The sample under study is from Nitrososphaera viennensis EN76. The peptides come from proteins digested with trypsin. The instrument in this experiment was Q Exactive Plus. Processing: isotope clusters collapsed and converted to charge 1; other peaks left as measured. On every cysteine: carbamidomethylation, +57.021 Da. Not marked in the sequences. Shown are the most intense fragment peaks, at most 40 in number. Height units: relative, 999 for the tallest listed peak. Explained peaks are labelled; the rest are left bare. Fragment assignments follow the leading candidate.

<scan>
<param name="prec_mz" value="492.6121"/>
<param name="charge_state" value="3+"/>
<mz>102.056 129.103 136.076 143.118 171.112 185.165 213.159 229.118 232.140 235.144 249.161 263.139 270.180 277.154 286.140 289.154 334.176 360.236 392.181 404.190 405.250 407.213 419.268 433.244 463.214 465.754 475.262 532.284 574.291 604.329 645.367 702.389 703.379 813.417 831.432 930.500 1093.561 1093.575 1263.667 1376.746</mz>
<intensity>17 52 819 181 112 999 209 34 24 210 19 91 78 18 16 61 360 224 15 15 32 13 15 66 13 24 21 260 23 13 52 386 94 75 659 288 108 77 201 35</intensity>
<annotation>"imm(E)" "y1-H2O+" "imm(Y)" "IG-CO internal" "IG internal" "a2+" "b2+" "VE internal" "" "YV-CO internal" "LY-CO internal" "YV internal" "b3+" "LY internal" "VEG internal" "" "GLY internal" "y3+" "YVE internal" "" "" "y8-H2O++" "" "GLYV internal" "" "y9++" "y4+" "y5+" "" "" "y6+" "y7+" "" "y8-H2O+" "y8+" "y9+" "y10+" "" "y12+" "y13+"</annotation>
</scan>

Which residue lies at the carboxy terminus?
It is lysine (K).

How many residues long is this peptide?
14 residues long.

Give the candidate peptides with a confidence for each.
VIGLYVEGLGDGRK
Probability correct: 99%

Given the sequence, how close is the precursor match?
The calculated value is m/z 492.6121, and the resulting error is +0.1 ppm.